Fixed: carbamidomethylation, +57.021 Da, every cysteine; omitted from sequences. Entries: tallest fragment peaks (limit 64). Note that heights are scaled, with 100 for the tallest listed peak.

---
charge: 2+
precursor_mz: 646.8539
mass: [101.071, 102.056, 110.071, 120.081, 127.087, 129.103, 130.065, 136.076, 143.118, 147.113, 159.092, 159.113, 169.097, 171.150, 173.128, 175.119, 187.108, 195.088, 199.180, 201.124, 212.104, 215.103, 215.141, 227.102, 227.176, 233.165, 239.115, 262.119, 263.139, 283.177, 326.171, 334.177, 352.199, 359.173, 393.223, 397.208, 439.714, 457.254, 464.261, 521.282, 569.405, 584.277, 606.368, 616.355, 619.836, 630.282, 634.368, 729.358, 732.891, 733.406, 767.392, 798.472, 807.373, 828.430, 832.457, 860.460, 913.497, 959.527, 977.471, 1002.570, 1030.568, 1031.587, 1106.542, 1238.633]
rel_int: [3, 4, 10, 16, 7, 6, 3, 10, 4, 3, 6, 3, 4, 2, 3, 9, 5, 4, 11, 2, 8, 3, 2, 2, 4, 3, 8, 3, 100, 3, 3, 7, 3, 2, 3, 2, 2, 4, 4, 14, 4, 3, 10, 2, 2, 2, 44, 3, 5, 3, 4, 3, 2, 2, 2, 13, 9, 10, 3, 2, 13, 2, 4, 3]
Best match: LAAHAGIPEVAPF
Conf.: 99%
Alternatives: -
Modifications: none
Molecular formula: C61H93N15O16
Calculated mass: 1291.6925 Da
Precursor mass error: +0.6 ppm
Explained intensity: 59%
Source protein: Adenylosuccinate lyase (purB, Q9I0K9)
Precursor neutral mass: 1291.693 Da
Termini: one end was not made by the enzyme
Fragment assignments: y(2) (263.139), y(3) (334.177), b(4) (393.223), b(5) (464.261), b(6) (521.282), b(7) (634.368), b(9) (860.460), b(10) (959.527), b(11) (1030.568), b(7)-H2O (616.355), a(7) (606.368), a(11) (1002.570), int(AP) (169.097), int(PE) (227.102), int(PEV) (326.171), int(GIPE) (397.208), E immonium (102.056), H immonium (110.071), F immonium (120.081)

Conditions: The material is from Pseudomonas aeruginosa BWHPSA046. Lysate (1 mg/mL) incubated with CyC32yne 200 µM or DMSO overnight; click reaction with desthiobiotin-PEG3-azide; acetone precipitation; streptavidin enrichment; in-gel trypsin digestion; nanoLC-MS/MS on Q Exactive Plus (HCD). Recorded for this sample: strain: PAO1; material: total cell lysate; extract: streptavidin enrichment of desthiobiotin-clicked proteins. Digestion enzyme: trypsin. Which instrument? Q Exactive Plus. Fragment peaks have been charge-reduced to 1+ wherever their charge could be determined.